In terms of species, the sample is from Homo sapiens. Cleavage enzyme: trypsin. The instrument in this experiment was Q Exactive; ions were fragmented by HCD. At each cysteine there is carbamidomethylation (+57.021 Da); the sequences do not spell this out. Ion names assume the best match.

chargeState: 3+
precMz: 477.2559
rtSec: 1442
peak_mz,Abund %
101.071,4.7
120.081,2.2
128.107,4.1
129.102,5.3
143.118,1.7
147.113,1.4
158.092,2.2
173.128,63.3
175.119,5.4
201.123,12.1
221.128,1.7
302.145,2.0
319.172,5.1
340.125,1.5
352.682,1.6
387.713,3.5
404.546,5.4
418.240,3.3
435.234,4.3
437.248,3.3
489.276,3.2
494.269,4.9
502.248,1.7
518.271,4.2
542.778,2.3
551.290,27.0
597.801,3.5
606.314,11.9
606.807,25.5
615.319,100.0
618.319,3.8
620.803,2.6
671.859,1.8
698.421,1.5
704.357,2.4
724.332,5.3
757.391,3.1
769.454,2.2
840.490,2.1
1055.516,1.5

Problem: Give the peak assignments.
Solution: {"y1+": 175.12, "y3+": 319.17, "y4+": 418.24, "y5+": 489.28, "y6+": 618.32, "y7++": 387.71, "y8++": 437.25, "y9++": 494.27, "y10++": 551.29, "y11++": 615.32, "y12++": 671.86, "b2+": 201.12, "y1-NH3+": 158.09, "y3-NH3+": 302.15, "y7-NH3+": 757.39, "y10-NH3++": 542.78, "y11-H2O++": 606.31, "y11-NH3++": 606.81, "a2+": 173.13, "Q immonium": 101.07}

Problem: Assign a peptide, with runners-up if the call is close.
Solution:
#1 SIQNNVREAVSGR - 99%

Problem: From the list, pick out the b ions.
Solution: b2.

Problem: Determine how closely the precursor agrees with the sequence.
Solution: Taking 477.2551 as the calculated m/z, the error equals +1.8 ppm.